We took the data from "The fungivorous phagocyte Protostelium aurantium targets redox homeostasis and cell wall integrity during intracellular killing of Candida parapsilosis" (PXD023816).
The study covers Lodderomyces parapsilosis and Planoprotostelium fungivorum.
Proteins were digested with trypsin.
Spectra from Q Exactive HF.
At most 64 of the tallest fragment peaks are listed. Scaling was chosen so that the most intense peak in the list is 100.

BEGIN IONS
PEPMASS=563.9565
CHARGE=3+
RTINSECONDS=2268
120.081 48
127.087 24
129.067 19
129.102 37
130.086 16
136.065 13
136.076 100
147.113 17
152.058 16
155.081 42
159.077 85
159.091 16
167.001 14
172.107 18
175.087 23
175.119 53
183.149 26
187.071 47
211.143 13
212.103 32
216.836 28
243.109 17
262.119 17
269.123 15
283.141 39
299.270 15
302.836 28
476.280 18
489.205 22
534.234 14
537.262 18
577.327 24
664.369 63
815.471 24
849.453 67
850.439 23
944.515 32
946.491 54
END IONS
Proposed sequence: YGGQGAPIPGQSTTSLR
Est. probability: 0.90
Monoisotopic mass: 1688.8482 Da | Backbone bonds with an ion: 7 of 16 | Source protein: Glucose/sorbosone dehydrogenase domain-containing protein (PROFUN_12337, A0A2P6N9E8) | Organism: Planoprotostelium fungivorum | Precursor neutral mass: 1688.848 Da | Order not fixed by the main ion series: Y1-A6, P7-I8, G10-Q11, T14-L16
Assigned peaks:
136.076 → imm Y
175.119 → y1
243.109 → int. GGQ
283.141 → int. PGQ
476.280 → y4
534.234 → b6
577.327 → y5
664.369 → y6
849.453 → y8
946.491 → y9